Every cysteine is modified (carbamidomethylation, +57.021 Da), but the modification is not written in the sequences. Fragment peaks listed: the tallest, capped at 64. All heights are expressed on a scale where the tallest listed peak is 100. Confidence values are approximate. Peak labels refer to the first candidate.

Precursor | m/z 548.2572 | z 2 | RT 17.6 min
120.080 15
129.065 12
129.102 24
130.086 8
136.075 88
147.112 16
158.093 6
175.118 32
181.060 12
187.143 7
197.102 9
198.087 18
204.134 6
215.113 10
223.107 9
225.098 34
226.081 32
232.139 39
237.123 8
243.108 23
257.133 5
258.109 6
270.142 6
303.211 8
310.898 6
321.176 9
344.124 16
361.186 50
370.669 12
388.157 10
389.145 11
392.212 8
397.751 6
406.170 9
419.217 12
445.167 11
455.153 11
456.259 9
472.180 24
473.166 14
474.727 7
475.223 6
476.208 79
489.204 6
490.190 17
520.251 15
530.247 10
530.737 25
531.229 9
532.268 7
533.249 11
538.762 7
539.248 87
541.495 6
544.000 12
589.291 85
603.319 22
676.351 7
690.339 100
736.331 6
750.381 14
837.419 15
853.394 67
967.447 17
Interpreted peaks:
136.075 → imm(Y)
158.093 → y1-NH3
175.118 → y1
215.113 → a2
225.098 → b2-H2O
226.081 → b2-NH3
232.139 → y2
243.108 → b2
388.157 → b3-H2O
389.145 → b3-NH3
406.170 → b3
475.223 → y8-H2O(2+)
476.208 → y4
489.204 → b4-H2O
490.190 → b4-NH3
539.248 → precursor-H2O(2+)
589.291 → y5
690.339 → y6
853.394 → y7
967.447 → y8
Peptide: QNYTIDEGR
Confidence: 99%
Monoisotopic mass: 1094.4993 Da | Intensity explained: 59% | From protein: Uncharacterized protein (CELE_F54D5.5, Q5FC73) | Protein positions: 181-189

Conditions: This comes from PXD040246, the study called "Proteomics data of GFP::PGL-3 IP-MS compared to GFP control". The sample under study is from Caenorhabditis elegans. The digesting enzyme was trypsin. Measured on Orbitrap Exploris 480 (HCD).